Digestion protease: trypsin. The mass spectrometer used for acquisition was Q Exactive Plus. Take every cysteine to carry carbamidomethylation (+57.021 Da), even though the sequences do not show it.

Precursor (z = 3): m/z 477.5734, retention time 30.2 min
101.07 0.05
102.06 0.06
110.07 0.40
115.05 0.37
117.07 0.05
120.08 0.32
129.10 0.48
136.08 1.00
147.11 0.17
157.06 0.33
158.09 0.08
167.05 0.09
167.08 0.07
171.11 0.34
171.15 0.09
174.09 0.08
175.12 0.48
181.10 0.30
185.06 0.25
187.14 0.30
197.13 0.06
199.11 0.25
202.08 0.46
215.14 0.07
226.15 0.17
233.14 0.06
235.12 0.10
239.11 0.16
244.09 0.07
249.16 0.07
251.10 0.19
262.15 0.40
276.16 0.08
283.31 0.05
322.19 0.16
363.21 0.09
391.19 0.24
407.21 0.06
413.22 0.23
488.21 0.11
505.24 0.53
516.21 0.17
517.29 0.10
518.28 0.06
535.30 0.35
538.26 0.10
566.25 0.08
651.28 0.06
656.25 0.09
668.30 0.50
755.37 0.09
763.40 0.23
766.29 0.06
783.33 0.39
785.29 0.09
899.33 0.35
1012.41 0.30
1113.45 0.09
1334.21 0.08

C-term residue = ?
It is arginine (R).

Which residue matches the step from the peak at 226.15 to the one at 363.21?
Peak-to-peak difference 137.06; matches histidine (H), residue mass 137.06.

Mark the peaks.
175.12 -> y_1 +R; 262.15 -> y_2 +S; 391.19 -> y_3 +E; 505.24 -> y_4 +N; 668.30 -> y_5 +Y; 783.33 -> y_6 +D; 226.15 -> b_2 +KP; 363.21 -> b_3 +H; 535.30 -> b_5 +TA; 763.40 -> b_7 +ID; 158.09 -> y_1-17; 488.21 -> y_4-17; 651.28 -> y_5-17; 766.29 -> y_6-17; 517.29 -> b_5-18; 518.28 -> b_5-17; 235.12 -> internal-PH; 239.11 -> internal-HT; 244.09 -> internal-NE; 407.21 -> internal-PHTA; 102.06 -> imm E; 110.07 -> imm H; 136.08 -> imm Y

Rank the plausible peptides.
KPHTAIDYNESR, almost certain

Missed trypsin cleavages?
The peptide contains none.

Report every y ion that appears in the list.
y1, y2, y3, y4, y5 and y6.

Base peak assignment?
The peak at m/z 136.08 belongs to imm Y, i.e. the immonium ion of tyrosine.

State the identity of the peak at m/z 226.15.
The signal at m/z 226.15 corresponds to b_2, namely the first 2 residues (KP), charge 1+.